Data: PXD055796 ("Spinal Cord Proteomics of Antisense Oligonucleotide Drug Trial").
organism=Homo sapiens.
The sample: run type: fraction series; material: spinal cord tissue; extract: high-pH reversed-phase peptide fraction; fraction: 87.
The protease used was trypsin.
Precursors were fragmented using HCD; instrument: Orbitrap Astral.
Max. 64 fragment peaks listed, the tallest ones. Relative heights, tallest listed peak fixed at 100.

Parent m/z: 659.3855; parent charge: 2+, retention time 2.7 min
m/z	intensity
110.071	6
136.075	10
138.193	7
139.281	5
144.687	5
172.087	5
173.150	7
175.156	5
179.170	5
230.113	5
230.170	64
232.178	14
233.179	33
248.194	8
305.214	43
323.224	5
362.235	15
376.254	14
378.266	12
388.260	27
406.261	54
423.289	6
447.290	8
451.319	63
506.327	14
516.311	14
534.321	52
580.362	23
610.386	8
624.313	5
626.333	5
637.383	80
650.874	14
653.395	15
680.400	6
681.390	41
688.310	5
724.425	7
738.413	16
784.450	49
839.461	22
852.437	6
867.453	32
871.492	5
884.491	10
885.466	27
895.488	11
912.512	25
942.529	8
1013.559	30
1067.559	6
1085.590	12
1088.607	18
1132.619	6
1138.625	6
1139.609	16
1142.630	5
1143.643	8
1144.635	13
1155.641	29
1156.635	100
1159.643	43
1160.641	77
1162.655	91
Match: [+304.2071]-AAAYGEK[+304.2071]
Reliability: fairly high
Mods: a TMTpro tag on the N-terminus and a TMTpro tag on K7; Elemental formula: C47[13C]14H98N10[15N]4O17; Calculated mass: 1316.7585 Da; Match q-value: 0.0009; Organism: Homo sapiens; Termini: one end was not made by the enzyme; Order taken from the database: A3-Y4
Labelled peaks: 136.075 -> imm(Y); 305.214 -> whole tag; 376.254 -> b1; 447.290 -> b2; 451.319 -> y1; 580.362 -> y2; 637.383 -> y3; 650.874 -> prec-NH3 2+; 653.395 -> a4; 681.390 -> b4; 738.413 -> b5; 839.461 -> a6; 867.453 -> b6; 871.492 -> y5; 942.529 -> y6